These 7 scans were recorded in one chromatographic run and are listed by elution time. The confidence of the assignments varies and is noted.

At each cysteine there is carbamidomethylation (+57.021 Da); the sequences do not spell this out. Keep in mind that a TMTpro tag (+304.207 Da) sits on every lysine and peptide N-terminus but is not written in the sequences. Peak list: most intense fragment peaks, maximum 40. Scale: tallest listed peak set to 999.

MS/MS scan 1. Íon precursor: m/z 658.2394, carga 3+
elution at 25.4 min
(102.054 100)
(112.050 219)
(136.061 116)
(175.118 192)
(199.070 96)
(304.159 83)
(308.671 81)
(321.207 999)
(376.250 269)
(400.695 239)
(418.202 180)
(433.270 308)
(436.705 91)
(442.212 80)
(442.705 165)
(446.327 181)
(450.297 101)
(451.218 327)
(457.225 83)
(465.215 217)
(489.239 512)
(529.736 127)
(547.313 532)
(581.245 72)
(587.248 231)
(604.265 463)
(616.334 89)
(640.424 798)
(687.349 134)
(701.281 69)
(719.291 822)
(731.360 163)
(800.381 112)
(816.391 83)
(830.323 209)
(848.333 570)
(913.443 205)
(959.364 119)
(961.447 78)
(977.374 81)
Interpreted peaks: y1 175.118 | y2 304.159 | y3 418.202 | y4 489.239 | y5 604.265 | y6 719.291 | y7 848.333 | y8 977.374 | b1 376.250 | b2 433.270 | b3 547.313 | y6-H2O 701.281 | y7-H2O 830.323 | y8-H2O 959.364 | b4-H3PO4 616.334 | b5-H3PO4 731.360 | imm(E) 102.054
Candidate: AGNS(+79.97)DS(+79.97)EEDDANER
Match probability: 0.99
Competing matches: none close
Modifications: phosphorylation on S4 and phosphorylation on S6
Chemical formula: C63[13C]7H112N20[15N]2O40P2
Monoisotopic mass: 1971.7057 Da
Bond coverage: 11 of 13
Order not fixed by the main ion series: S4-S6

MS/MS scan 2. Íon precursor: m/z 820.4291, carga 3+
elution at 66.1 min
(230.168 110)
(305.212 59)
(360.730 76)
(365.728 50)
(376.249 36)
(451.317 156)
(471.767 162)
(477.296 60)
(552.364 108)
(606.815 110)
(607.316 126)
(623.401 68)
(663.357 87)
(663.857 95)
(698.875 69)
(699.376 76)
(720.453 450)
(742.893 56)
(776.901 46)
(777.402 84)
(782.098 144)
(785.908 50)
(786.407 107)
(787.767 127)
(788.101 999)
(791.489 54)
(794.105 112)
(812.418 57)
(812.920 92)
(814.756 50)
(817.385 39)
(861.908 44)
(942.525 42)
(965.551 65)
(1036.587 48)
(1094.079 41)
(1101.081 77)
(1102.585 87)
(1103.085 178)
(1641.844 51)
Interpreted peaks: y1 451.317 | y2 552.364 | y3 623.401 | y4 720.453 | y4^2+ 360.730 | y5 791.489 | y7 965.551 | y8 1036.587 | b1 376.249 | b2 477.296 | b4^2+ 365.728 | b6 942.525 | b6^2+ 471.767 | b9-H3PO4^2+ 606.815 | b10-H3PO4^2+ 663.357 | b11-H3PO4^2+ 698.875 | b13-H3PO4^2+ 785.908 | b14-H3PO4 1641.844 | precursor-H3PO4^3+ 787.767 | precursor-NH3^3+ 814.756 | intact tag 305.212 | b9-H3PO4^2+ isotope 607.316 | b10-H3PO4^2+ isotope 663.857 | b11-H3PO4^2+ isotope 699.376
Candidate: ATPRPDSNS(+79.97)LASSAPATK
Match probability: 0.65
Competing matches: ATPRPDS(+79.97)NSLASSAPATK - 0.35
These differ only in where the modification sits.

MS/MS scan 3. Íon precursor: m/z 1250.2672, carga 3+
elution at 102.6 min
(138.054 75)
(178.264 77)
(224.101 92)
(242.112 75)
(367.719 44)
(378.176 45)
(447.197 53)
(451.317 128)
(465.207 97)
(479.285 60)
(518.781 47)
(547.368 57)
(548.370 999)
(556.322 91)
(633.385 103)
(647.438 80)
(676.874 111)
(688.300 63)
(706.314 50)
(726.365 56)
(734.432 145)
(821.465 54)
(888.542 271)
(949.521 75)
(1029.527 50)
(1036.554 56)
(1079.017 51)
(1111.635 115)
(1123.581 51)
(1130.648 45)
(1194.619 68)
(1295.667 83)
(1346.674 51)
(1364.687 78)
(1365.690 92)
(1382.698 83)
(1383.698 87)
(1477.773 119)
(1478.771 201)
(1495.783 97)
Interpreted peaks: y1 451.317 | y2 548.370 | y3 647.438 | y6 888.542 | b3 633.385 | b4 734.432 | b5 821.465 | b6 949.521 | b7 1036.554 | b8 1123.581 | b9 1194.619 | b10 1295.667 | b11 1382.698 | b12 1495.783 | y7-H3PO4^2+ 479.285 | y9-H3PO4 1111.635 | y9-H3PO4^2+ 556.322 | y12-H3PO4^2+ 676.874 | b11-H2O 1364.687 | b12-H2O 1477.773 | internal PGS-H2O 224.101 | internal PGS 242.112 | b11-H2O isotope 1365.690 | b11 isotope 1383.698 | b12-H2O isotope 1478.771
Candidate: TNLTSQSSATSLPGSPGSPGS(+79.97)PGSPGS(+79.97)PGSVPK
Match probability: 0.30
Competing matches: TNLTSQSSATSLPGS(+79.97)PGSPGSPGSPGS(+79.97)PGSVPK - 0.30; TNLTSQSSATSLPGSPGS(+79.97)PGSPGSPGS(+79.97)PGSVPK - 0.25; TNLTSQSSATSLPGSPGSPGSPGS(+79.97)PGS(+79.97)PGSVPK - 0.05
These differ only in where the modification sits.

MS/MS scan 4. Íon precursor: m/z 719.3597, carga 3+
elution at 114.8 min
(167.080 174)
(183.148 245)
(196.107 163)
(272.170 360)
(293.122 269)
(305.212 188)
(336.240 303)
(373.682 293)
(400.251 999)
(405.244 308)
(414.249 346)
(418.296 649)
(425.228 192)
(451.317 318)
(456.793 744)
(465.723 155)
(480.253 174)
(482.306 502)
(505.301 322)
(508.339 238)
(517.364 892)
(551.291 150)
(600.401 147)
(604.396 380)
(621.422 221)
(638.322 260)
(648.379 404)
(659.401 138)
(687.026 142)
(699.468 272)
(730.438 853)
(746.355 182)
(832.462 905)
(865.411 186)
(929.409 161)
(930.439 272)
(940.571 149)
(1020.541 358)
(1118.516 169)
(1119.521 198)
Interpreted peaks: y2 272.170 | y4 482.306 | y6 746.355 | y6^2+ 373.682 | y8 930.439 | y8^2+ 465.723 | y10 1118.516 | b1 418.296 | b2 517.364 | b3 604.396 | y6-H3PO4 648.379 | y8-H3PO4 832.462 | b5-H3PO4 730.438 | b7-H3PO4 940.571 | b7-H2O 1020.541 | intact tag 305.212 | y10 isotope 1119.521
Candidate: IVSGS(+79.97)PISTPSPS(+79.97)PLPR
Match probability: 0.95
Competing matches: none close
Modifications: phosphorylation on S5 and phosphorylation on S13
Chemical formula: C83[13C]7H153N21[15N]2O33P2
Monoisotopic mass: 2155.0652 Da
Bond coverage: 8 of 16
Order not fixed by the main ion series: G4-I7, S8-T9, P10-S11, P12-S13, P14-L15, P16-R17

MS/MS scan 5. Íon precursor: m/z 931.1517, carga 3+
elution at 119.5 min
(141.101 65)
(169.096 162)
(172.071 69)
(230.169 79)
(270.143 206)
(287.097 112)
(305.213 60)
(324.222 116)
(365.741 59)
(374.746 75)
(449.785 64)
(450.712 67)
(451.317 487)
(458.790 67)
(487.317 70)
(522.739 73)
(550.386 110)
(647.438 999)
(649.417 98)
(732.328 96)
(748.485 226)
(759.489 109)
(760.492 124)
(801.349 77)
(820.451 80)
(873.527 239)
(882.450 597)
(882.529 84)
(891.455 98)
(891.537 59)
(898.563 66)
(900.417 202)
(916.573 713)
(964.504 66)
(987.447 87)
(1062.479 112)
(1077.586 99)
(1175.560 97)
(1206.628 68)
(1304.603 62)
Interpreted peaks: y1 451.317 | y2 550.386 | y3 647.438 | y3^2+ 324.222 | y4 748.485 | y4^2+ 374.746 | y6 916.573 | y6^2+ 458.790 | b3 732.328 | b7 1062.479 | b8 1175.560 | b9 1304.603 | y4-H2O^2+ 365.741 | y6-H2O 898.563 | y6-H2O^2+ 449.785 | b2-H3PO4 487.317 | b4-H2O 801.349 | b5-H3PO4 820.451 | b5-H2O 900.417 | b6-H2O 987.447 | b7-H3PO4 964.504 | b8-H3PO4 1077.586 | b9-H3PO4 1206.628 | internal PA-CO 141.101 | internal PA 169.096 | internal NG 172.071 | internal PAT 270.143 | internal NGD 287.097 | intact tag 305.213
Candidate: S(+79.97)LM(+15.99)SVSGIESVNGDVPATPVK
Match probability: 0.90
Competing matches: none close
Modifications: phosphorylation on S1 and oxidation on M3
Chemical formula: C105[13C]14H202N25[15N]4O42PS
Monoisotopic mass: 2790.4372 Da
Bond coverage: 9 of 20
Order not fixed by the main ion series: S1-M3, S4-G7, S10-V15, P16-A17

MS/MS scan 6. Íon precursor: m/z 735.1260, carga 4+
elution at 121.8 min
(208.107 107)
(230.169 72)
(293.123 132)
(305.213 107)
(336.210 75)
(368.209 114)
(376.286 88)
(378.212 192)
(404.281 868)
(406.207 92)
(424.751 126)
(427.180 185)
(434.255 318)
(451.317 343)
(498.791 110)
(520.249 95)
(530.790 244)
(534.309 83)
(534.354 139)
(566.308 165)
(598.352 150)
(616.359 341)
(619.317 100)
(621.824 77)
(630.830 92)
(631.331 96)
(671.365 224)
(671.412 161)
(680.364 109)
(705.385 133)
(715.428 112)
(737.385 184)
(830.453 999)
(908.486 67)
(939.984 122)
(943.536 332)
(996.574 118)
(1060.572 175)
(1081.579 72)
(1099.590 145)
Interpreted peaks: y1 451.317 | y2 598.352 | y3^2+ 368.209 | y4^2+ 424.751 | y6 1060.572 | y6^2+ 530.790 | y7^2+ 566.308 | y8^2+ 630.830 | y9^2+ 680.364 | y10^2+ 737.385 | b1 404.281 | b3 616.359 | b4 715.428 | b5 830.453 | b6 943.536 | y2-CH4SO 534.354 | y3-CH4SO 671.412 | y3-CH4SO^2+ 336.210 | y6-CH4SO 996.574 | y6-CH4SO^2+ 498.791 | y7-CH4SO^2+ 534.309 | y8-H2O^2+ 621.824 | y9-H2O^2+ 671.365 | y10-CH4SO^2+ 705.385 | b8-H3PO4 1099.590 | a1 376.286 | internal PDVD 427.180 | intact tag 305.213 | y8^2+ isotope 631.331
Candidate: VPDVDISS(+79.97)PGINVEAPDIHM(+15.99)K
Match probability: 0.80
Competing matches: VPDVDIS(+79.97)SPGINVEAPDIHM(+15.99)K - 0.20
These differ only in where the modification sits.

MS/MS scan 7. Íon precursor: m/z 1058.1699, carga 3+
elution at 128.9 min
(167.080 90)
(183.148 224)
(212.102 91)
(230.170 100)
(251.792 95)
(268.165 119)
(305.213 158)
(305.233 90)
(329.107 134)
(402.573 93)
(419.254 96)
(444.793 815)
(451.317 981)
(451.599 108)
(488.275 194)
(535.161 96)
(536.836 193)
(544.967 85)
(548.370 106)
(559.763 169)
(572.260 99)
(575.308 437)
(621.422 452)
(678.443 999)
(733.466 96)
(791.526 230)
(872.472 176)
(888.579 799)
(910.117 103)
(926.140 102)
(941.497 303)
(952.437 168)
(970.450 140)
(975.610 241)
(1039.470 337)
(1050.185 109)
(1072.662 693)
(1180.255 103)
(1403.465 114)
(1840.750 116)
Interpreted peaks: y1 451.317 | y3 621.422 | y4 678.443 | y5 791.526 | y6 888.579 | y6^2+ 444.793 | y7 975.610 | y8 1072.662 | y8^2+ 536.836 | b1 419.254 | b6 970.450 | b2-H2O 488.275 | b3-H3PO4 575.308 | b6-H3PO4 872.472 | b6-H2O 952.437 | b7-H3PO4 1039.470 | internal PN 212.102 | internal PLG 268.165 | intact tag 305.213
Candidate: NSS(+79.97)PSIS(+79.97)PNTSFASDGSPSPLGGIK
Match probability: 0.30
Competing matches: NS(+79.97)SPSIS(+79.97)PNTSFASDGSPSPLGGIK - 0.20; NSS(+79.97)PSISPNTSFASDGS(+79.97)PSPLGGIK - 0.10; NS(+79.97)SPSISPNTSFASDGS(+79.97)PSPLGGIK - 0.05; another sequence or form - 0.35
These differ only in where the modification sits.

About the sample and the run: The sample: fraction: 1. Digested with trypsin. Fragmentation used: HCD.